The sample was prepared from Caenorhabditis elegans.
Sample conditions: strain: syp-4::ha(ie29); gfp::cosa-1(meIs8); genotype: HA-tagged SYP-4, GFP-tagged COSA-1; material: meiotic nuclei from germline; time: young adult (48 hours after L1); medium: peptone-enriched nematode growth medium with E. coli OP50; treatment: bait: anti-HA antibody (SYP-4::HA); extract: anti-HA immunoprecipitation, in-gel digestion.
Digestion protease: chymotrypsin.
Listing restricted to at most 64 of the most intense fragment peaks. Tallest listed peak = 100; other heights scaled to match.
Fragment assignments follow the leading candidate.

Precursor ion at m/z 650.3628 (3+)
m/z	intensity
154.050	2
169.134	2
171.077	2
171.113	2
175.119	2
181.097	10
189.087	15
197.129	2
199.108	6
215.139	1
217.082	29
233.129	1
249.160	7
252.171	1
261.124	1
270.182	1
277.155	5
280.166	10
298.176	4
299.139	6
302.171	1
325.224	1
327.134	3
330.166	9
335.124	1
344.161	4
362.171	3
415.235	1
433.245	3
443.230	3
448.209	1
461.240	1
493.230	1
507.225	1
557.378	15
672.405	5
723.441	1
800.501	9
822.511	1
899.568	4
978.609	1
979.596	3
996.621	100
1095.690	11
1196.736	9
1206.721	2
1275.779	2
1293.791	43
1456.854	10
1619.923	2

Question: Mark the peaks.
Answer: 169.134 int. VP-CO; 171.113 int. GI; 175.119 y1+; 181.097 int. PT-H2O; 189.087 a2+; 197.129 int. VP; 199.108 int. PT; 217.082 b2+; 233.129 int. YP-CO; 249.160 int. IY-CO; 261.124 int. YP; 277.155 int. IY; 280.166 int. PTV-H2O; 298.176 int. PTV; 299.139 int. YY-CO; 302.171 a3+; 325.224 int. PVK; 327.134 int. YY; 330.166 b3+; 344.161 int. YPT-H2O; 362.171 int. YPT; 461.240 int. YPTV; 493.230 b4+; 557.378 y5+; 672.405 y6+; 800.501 y7+; 899.568 y8+; 978.609 y9-H2O+; 979.596 y9-NH3+; 996.621 y9+; 1095.690 y10+; 1196.736 y11+; 1275.779 y12-H2O+; 1293.791 y12+; 1456.854 y13+; 1619.923 y14+

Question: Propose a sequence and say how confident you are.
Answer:
#1 SEIYYPTVPVKDGIIVR (99%)